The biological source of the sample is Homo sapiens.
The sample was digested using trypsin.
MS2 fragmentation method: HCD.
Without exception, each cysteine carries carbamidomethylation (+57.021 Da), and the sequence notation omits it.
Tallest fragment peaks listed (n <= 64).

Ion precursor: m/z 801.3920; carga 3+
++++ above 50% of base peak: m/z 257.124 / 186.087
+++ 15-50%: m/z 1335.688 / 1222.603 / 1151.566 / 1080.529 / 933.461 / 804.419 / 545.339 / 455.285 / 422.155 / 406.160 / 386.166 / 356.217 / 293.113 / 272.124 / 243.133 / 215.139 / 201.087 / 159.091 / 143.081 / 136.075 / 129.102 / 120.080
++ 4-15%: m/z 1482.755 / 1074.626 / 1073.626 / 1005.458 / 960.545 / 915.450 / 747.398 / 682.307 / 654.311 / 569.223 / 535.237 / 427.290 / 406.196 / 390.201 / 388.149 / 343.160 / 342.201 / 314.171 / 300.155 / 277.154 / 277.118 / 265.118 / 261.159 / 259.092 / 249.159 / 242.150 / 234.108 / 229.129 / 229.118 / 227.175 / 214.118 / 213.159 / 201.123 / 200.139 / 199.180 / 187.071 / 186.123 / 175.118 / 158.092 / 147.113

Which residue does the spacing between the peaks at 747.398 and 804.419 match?
Spacing 57.021 -> glycine (G), residue mass 57.021.

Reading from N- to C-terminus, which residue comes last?
The residue is lysine (K).

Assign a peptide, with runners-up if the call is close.
[Carbamyl]-AAAEIYEEFLAAFEGSDGNKVK
Match probability: 99%

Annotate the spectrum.
186.087 [b2], 257.124 [b3], 1222.603 [y12], 1151.566 [y11], 386.166 [b4], 1080.529 [y10], 129.102 [y1-18], 422.155 [int YEE], 201.087 [int AE], 804.419 [y8], 293.113 [int YE], 545.339 [y5], 136.075 [immonium Y], 933.461 [y9], 272.124 [int AAE], 1335.688 [y13], 120.080 [immonium F], 243.133 [int EI], 143.081 [int AA], 406.160 [int EEF], 215.139 [int EI-28], 158.092 [a2], 259.092 [int EE], 1482.755 [y14], 569.223 [int YEEF], 147.113 [y1], 277.118 [int EF], 265.118 [int YE-28], 535.237 [int EIYE], 277.154 [int IY], 187.071 [int EG], 249.159 [int IY-28], 314.171 [int AEI], 915.450 [y9-18], 406.196 [int EIY], 388.149 [int EEF-18], 229.129 [a3], 390.201 [int EFL], 747.398 [y7], 261.159 [int FL]

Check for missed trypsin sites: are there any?
Uncut after K20; total 1.

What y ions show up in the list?
y1, y5, y7, y8, y9, y10, y11, y12, y13 and y14.

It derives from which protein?
U2 snRNP-associated SURP motif-containing protein (U2SURP, O15042), residues 112 to 133.